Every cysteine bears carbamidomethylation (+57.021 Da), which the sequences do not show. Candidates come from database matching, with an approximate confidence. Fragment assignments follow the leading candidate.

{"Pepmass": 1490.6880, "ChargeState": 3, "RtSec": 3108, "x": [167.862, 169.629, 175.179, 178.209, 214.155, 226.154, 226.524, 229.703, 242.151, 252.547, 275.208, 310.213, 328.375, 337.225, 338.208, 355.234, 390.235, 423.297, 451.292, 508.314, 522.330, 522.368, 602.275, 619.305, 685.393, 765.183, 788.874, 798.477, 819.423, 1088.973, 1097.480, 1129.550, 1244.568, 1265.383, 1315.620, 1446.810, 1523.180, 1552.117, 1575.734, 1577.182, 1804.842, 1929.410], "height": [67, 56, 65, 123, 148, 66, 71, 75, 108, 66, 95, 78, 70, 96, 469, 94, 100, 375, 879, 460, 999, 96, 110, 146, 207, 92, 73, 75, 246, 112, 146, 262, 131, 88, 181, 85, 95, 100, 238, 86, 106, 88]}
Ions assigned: a2+ at 214.155 | b2+ at 242.151 | y2+ at 275.208 | b3-H2O+ at 337.225 | b3-NH3+ at 338.208 | b3+ at 355.234 | y3+ at 390.235 | b4-NH3+ at 451.292 | b5-NH3+ at 522.330 | y5-NH3+ at 602.275 | y5+ at 619.305 | b6-NH3+ at 685.393 | b7-NH3+ at 798.477 | y7+ at 819.423 | y9+ at 1129.550 | y11+ at 1315.620 | y13+ at 1575.734
Proposed sequence: QILIAYITGATNGWDHNYDALTM[+15.9949]DSNPYADFYSINDDKK
Chance of being right: 90%
Lower-ranked matches: none
Modified residues: oxidation on M23 | Chemical formula: C199H289N49O67S | Calculated monoisotopic mass: 4469.0434 Da | Matched intensity: 61% | Bonds covered: 9 of 38 | Protein match: T9SS type A sorting domain-containing protein (Fjoh_3108, A5FF99) | Protein positions: 71-109 | Observed mass: 4469.042 Da

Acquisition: Species sampled: Flavobacterium johnsoniae UW101. Protein cleavage by trypsin. Spectra from Orbitrap Fusion Lumos.